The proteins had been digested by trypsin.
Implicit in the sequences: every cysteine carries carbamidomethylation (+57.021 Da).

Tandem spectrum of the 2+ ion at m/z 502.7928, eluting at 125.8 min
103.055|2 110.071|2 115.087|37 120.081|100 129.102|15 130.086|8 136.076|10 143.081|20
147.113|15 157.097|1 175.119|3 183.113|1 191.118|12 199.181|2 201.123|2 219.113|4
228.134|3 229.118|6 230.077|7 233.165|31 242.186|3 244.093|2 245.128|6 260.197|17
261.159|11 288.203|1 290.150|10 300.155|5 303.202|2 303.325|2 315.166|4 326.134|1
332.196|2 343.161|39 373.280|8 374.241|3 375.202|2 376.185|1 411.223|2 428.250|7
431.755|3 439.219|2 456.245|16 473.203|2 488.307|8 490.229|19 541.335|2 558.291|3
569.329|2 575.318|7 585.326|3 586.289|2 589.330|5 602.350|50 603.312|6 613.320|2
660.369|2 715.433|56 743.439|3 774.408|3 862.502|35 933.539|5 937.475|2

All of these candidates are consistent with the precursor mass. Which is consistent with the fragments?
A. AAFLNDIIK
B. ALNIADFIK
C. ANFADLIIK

A
Count the b and y ions that match: 11 for A, 3 for B and 4 for C.

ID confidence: 0.99
Assignments:
mz,ion
147.113,y1 +K
260.197,y2 +I
373.280,y3 +I
488.307,y4 +D
602.350,y5 +N
715.433,y6 +L
862.502,y7 +F
431.755,y7^2
933.539,y8 +A
143.081,b2 +AA
290.150,b3 +F
129.102,y1-H2O
130.086,y1-NH3
242.186,y2-H2O
585.326,y5-NH3
115.087,a2
191.118,int AF-CO
201.123,int DI-CO
219.113,int AF
228.134,int LN
229.118,int DI
230.077,int ND
233.165,int FL-CO
261.159,int FL
332.196,int AFL
343.161,int LND
375.202,int FLN
456.245,int LNDI
490.229,int FLND
120.081,imm. F